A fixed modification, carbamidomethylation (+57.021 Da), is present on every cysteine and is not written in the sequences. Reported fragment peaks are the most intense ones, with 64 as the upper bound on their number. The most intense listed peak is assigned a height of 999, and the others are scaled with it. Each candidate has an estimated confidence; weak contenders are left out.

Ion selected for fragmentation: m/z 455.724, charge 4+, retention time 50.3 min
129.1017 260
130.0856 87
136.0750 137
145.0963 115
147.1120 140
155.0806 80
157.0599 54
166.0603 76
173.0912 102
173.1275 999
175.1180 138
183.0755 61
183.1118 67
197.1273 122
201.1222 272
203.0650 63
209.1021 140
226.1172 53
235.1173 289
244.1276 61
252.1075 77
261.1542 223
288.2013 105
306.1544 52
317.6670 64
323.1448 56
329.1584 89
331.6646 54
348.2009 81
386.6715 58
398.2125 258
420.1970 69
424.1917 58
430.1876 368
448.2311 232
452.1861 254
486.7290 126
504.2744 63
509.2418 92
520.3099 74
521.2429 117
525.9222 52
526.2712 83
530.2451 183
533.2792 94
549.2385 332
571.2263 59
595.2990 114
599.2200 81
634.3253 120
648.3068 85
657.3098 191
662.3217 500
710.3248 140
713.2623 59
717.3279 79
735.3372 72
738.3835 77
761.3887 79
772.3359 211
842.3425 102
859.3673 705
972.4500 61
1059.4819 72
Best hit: LPHAGGEVSLSDMQHNK (high, 99%)
Mods: none
Chemical formula: C76H122N24O26S
Theoretical neutral mass: 1818.8683 Da
Bond coverage: 12 of 16
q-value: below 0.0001
Residues whose order the peaks leave open: L1-H3, A4-G6
Fragment matches:
129.1017 260 y(1)-H2O
130.0856 87 y(1)-NH3
136.0750 137 ?
145.0963 115 ?
147.1120 140 y(1)
155.0806 80 ?
157.0599 54 ?
166.0603 76 ?
173.0912 102 ?
173.1275 999 SL-CO internal
175.1180 138 ?
183.0755 61 ?
183.1118 67 SL-H2O internal
197.1273 122 ?
201.1222 272 SL internal
203.0650 63 SD internal
209.1021 140 HA internal
226.1172 53 ?
235.1173 289 PH internal
244.1276 61 y(2)-NH3
252.1075 77 HN internal
261.1542 223 y(2)
288.2013 105 ?
306.1544 52 PHA internal
317.6670 64 ?
323.1448 56 HAGG internal
329.1584 89 y(5)²⁺
331.6646 54 b(7)²⁺
348.2009 81 b(3)
386.6715 58 y(6)²⁺
398.2125 258 y(3)
420.1970 69 PHAGG internal
424.1917 58 ?
430.1876 368 y(7)²⁺
448.2311 232 ?
452.1861 254 ?
486.7290 126 y(8)²⁺
504.2744 63 ?
509.2418 92 y(4)-NH3
520.3099 74 ?
521.2429 117 y(9)-H2O²⁺
525.9222 52 ?
526.2712 83 y(4)
530.2451 183 y(9)²⁺
533.2792 94 b(6)
549.2385 332 PHAGGE internal
571.2263 59 ?
595.2990 114 ?
599.2200 81 ?
634.3253 120 a(7)
648.3068 85 ?
657.3098 191 y(5)
662.3217 500 b(7)
710.3248 140 ?
713.2623 59 ?
717.3279 79 ?
735.3372 72 ?
738.3835 77 ?
761.3887 79 b(8)
772.3359 211 y(6)
842.3425 102 y(7)-NH3
859.3673 705 y(7)
972.4500 61 y(8)
1059.4819 72 y(9)

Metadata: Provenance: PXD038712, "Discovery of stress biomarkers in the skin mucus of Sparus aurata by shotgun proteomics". The material is from Sparus aurata. Sample details: material: skin mucus; treatment: hypoxia. The protease used was trypsin. The data come from Q Exactive.